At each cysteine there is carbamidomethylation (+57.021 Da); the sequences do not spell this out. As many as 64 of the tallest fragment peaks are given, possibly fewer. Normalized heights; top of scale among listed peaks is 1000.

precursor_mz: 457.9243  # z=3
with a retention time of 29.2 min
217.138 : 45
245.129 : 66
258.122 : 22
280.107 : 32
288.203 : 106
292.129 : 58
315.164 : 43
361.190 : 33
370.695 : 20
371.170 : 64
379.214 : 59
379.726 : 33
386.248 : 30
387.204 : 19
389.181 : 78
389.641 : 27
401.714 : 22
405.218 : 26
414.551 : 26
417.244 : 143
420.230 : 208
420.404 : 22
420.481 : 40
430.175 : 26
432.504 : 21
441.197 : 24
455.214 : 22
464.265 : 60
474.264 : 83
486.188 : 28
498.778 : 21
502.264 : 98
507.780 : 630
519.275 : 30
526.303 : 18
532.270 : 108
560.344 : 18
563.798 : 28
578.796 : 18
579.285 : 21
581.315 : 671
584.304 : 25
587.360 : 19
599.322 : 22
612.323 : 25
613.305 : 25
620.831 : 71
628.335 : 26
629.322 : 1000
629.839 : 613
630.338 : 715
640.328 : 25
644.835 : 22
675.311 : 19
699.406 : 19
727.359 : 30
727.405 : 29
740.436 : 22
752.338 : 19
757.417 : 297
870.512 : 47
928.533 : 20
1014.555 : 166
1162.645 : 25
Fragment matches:
288.20: y2
417.24: y3
532.27: y4
629.32: y5
315.16: y5++
757.42: y6
379.21: y6++
870.51: y7
464.27: y8++
1014.56: y9
507.78: y9++
581.32: y10++
629.84: y11++
420.23: y11+++
502.26: b5
599.32: b11++
258.12: y4-NH3++
370.70: y6-NH3++
498.78: y9-H2O++
620.83: y11-H2O++
245.13: internal-PF
292.13: internal-FSG
389.18: internal-PFSG
455.21: internal-PDEI
630.34: y11++ isotope
Proposed sequence: IPFSGIKPDEIR
Certainty: high
Runners-up: n/a
Theoretical neutral mass: 1370.7558 Da
Share of listed intensity explained: 83%
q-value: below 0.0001
Order not shown by the fragments: none

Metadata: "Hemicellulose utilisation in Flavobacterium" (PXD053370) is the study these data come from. Taxon: Flavobacterium sp. F52. Recorded for this sample: strain: DSM2064 (UW101); material: whole cells; medium: minimal A medium with xyloglucan. Digestion enzyme: trypsin. Tandem mass spectra were obtained on Orbitrap Fusion.